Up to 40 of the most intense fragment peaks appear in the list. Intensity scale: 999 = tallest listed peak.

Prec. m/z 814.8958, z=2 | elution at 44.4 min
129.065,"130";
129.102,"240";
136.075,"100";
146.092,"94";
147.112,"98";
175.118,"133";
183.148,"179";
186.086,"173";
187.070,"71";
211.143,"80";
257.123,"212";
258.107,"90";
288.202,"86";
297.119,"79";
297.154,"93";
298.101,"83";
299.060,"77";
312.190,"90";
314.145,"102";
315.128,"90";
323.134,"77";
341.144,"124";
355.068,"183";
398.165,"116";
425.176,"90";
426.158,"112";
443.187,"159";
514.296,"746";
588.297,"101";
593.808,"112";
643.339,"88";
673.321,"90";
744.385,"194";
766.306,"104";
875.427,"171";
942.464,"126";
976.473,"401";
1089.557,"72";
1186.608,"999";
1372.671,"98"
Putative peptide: AGQGEPITMTEPAQAK
Est. probability: 99%
Not ruled out: none found
Share of listed intensity explained: 77% | Cleavages seen: 11 of 15 | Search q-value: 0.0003 | From protein: Titin (Ttn, A2ASS6) | Neutral mass: 1627.777 Da | Stretches of unproven order: A1-G2, P12-A15
Annotated peaks: y1 (147.112); y5 (514.296); y6 (643.339); y7 (744.385); y8 (875.427); y9 (976.473); y10 (1089.557); y11 (1186.608); y11²⁺ (593.808); y13 (1372.671); b2 (129.065); b3 (257.123); b4 (314.145); b5 (443.187); y1-H2O (129.102); b4-NH3 (297.119); b5-H2O (425.176); b5-NH3 (426.158); internal PI-CO (183.148); internal GQ (186.086); internal GE (187.070); internal PI (211.143); internal PAQ (297.154); internal PIT (312.190); internal QGE (315.128); internal PITMTE (673.321)

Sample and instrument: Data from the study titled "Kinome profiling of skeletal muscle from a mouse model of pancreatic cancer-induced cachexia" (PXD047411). The sample was obtained from Mus musculus. The sample: strain: C57BL/6J; material: quadriceps muscle; extract: multiplexed kinase inhibitor bead enrichment. Cleaved with trypsin. Fragmentation by HCD; spectra measured on Q Exactive HF.